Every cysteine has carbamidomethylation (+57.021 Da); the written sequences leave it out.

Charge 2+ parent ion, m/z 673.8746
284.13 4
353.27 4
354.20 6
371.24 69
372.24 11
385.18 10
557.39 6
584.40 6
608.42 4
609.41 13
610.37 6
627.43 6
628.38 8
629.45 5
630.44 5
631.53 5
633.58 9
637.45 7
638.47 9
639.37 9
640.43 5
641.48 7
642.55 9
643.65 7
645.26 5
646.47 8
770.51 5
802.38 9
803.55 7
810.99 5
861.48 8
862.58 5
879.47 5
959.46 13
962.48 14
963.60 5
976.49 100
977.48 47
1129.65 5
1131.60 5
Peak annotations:
m/z 284.13: y5-H2O++
m/z 353.27: y3-H2O
m/z 354.20: y3-NH3
m/z 371.24: y3
m/z 372.24: y3 isotope
m/z 385.18: b3
m/z 861.48: y7 or b7
m/z 959.46: b8-NH3
m/z 962.48: y8
m/z 963.60: y8 isotope
m/z 976.49: b8
m/z 977.48: b8 isotope
Top candidate: RLDTYLVDPVR 90%
Mods: none; Chemical formula: C60H99N17O18; Calculated mass: 1345.7354 Da; Mass error: -0.6 ppm; Bonds covered: 2 of 10; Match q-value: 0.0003; Precursor neutral mass: 1345.735 Da; Order not fixed by the main ion series: R1-D3, T4-D8, P9-R11

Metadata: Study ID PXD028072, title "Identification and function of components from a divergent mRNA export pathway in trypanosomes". Sample source (organism): Trypanosoma cruzi Dm28c. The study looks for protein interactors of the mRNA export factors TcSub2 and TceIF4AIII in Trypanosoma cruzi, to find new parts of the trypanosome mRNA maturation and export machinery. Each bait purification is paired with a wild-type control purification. Peptides were generated by digestion with trypsin. Instrument = LTQ Orbitrap XL ETD. Low-resolution MS/MS; allow 0.5 m/z on fragment masses.